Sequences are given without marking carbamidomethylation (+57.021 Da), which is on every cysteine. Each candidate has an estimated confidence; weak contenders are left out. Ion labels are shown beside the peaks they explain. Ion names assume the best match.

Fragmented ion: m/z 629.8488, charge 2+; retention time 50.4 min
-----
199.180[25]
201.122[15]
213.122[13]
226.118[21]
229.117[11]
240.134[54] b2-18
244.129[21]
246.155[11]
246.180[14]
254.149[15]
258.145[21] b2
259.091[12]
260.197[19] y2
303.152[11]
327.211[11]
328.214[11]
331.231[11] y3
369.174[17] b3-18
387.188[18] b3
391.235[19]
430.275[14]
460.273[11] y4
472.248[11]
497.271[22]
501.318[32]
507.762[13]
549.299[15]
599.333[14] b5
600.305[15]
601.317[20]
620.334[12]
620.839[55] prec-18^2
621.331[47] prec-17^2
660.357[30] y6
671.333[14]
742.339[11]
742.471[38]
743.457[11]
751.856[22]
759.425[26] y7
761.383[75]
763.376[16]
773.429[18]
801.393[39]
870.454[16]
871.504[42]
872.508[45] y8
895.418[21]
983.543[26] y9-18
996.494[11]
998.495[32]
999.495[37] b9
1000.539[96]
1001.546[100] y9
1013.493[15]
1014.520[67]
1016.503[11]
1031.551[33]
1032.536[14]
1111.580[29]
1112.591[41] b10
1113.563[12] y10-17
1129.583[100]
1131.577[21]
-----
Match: KEELVAEQ[+0.9840]ALK - about even / KEELVAEQ[+0.9840]AIK - about even

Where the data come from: Organism: Homo sapiens. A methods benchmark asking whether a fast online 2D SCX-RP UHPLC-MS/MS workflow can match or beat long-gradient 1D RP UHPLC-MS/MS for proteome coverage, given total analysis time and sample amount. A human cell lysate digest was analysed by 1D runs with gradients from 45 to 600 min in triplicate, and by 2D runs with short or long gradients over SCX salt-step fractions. Sample details: run type: fraction series; material: cell lysate tryptic digest; method: 2D SCX-RP UHPLC-MS/MS, long gradients; fraction: SCX 50 mM salt step. Digestion protease: trypsin. MS2 fragmentation method: HCD.